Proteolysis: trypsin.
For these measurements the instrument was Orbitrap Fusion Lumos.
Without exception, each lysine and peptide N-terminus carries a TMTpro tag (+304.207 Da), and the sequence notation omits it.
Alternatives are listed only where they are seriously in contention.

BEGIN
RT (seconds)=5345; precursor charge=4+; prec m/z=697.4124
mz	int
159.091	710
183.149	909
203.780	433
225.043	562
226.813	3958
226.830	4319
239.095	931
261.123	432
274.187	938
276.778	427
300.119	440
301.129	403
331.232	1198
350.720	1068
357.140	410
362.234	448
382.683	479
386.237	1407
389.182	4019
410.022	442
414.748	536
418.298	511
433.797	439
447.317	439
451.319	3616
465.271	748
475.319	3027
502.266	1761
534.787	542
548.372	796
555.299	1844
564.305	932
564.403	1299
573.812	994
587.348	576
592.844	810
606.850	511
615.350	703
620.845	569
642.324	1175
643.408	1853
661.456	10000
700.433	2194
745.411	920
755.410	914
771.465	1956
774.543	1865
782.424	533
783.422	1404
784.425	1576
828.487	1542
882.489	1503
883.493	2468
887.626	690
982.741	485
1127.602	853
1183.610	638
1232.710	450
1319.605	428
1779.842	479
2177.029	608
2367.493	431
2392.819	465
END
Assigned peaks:
451.319 → y1
564.403 → y2
661.456 → y3
331.232 → y3(2+)
774.543 → y4
887.626 → y5
362.234 → b1
475.319 → b2
643.408 → b4
700.433 → b5
771.465 → b6
828.487 → b7
1127.602 → b10-H2O
447.317 → a2
389.182 → PYQ internal
502.266 → PYQI internal
615.350 → PYQIL internal
642.324 → PGVPYQ internal
Best hit: GLPAGAGTDTLPGVPYQILPLK (confidence 0.99)
Theoretical neutral mass: 2785.6239 Da
Error: -1.2 ppm
Cleavages seen: 11 of 21
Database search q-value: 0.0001